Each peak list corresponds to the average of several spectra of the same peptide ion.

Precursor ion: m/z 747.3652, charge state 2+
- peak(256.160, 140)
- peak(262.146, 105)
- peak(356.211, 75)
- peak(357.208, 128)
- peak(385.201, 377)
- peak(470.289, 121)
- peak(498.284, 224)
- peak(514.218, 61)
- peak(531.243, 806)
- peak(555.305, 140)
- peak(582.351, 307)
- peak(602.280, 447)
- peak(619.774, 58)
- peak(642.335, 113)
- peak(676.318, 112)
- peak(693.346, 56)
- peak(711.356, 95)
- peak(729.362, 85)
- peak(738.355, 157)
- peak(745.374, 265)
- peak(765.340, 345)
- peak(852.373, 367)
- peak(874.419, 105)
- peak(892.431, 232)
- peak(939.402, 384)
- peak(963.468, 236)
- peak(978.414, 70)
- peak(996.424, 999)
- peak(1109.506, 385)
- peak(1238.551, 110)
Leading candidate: AALELGSSYAPGDSR
P(correct): 0.99
Mods: none
Elemental formula: C63H100N18O24
Theoretical neutral mass: 1492.7158 Da
Explained intensity: 91%
Cleavages seen: 10 of 14
From protein: Protein SGT1 homolog (SGT1, A0A3L6DPG1)
Protein positions: 92-106
Organism: Zea mays
Residues the ladder does not order: P11-D13, S14-R15
Interpreted peaks:
262.146 → y2+
531.243 → y5+
602.280 → y6+
765.340 → y7+
852.373 → y8+
939.402 → y9+
996.424 → y10+
1109.506 → y11+
1238.551 → y12+
619.774 → y12++
676.318 → y13++
256.160 → b3+
385.201 → b4+
498.284 → b5+
555.305 → b6+
642.335 → b7+
729.362 → b8+
892.431 → b9+
963.468 → b10+
514.218 → y5-NH3+
978.414 → y10-H2O+
711.356 → b8-H2O+
874.419 → b9-H2O+
357.208 → a4+
470.289 → a5+
738.355 → parent-H2O++
356.211 → int(LEL)

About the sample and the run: The sample material stems from Zea mays. The fragments were produced by CID.